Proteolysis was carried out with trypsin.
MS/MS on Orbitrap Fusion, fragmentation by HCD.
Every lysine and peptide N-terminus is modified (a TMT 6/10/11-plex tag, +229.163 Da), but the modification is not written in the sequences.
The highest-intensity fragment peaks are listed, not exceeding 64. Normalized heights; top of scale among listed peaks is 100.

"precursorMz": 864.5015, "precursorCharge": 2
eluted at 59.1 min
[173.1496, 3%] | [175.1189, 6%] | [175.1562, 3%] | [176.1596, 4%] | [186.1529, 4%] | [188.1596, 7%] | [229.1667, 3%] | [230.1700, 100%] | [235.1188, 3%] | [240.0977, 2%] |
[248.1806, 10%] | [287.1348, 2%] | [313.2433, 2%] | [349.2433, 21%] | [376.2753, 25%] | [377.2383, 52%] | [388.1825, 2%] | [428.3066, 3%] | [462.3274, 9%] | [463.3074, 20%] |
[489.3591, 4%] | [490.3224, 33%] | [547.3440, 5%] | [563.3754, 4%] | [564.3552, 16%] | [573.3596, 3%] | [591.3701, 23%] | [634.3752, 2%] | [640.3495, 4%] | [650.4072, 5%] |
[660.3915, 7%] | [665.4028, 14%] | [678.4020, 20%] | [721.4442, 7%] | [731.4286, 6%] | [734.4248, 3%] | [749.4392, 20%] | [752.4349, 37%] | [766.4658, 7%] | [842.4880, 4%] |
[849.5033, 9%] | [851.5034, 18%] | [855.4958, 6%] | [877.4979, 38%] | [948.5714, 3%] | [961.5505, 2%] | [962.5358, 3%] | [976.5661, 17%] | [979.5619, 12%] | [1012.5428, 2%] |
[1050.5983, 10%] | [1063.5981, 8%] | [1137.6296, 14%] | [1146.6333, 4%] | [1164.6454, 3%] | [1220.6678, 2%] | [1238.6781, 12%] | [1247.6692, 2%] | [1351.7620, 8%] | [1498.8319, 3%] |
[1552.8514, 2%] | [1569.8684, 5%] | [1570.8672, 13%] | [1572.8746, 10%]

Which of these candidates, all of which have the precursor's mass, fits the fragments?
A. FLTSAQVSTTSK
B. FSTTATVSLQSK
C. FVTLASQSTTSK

Option A: FLTSAQVSTTSK. Counting the matched b and y ions gives 20 for A, 6 for B and 10 for C.

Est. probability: 99%
Assigned peaks: 230.1700 (tag ion), 287.1348 (int. SAQ), 349.2433 (a1), 376.2753 (y1), 377.2383 (b1), 388.1825 (int. TSAQ), 462.3274 (a2), 463.3074 (y2), 490.3224 (b2), 563.3754 (a3), 564.3552 (y3), 573.3596 (b3-H2O), 591.3701 (b3), 650.4072 (a4), 660.3915 (b4-H2O), 665.4028 (y4), 678.4020 (b4), 721.4442 (a5), 731.4286 (b5-H2O), 734.4248 (y5-H2O), 749.4392 (b5), 752.4349 (y5), 849.5033 (a6), 851.5034 (y6), 855.4958 (p-H2O(2+)), 877.4979 (b6), 948.5714 (a7), 961.5505 (y7-H2O), 962.5358 (y7-NH3), 976.5661 (b7), 979.5619 (y7), 1050.5983 (y8), 1063.5981 (b8), 1137.6296 (y9), 1146.6333 (b9-H2O), 1164.6454 (b9), 1220.6678 (y10-H2O), 1238.6781 (y10), 1351.7620 (y11)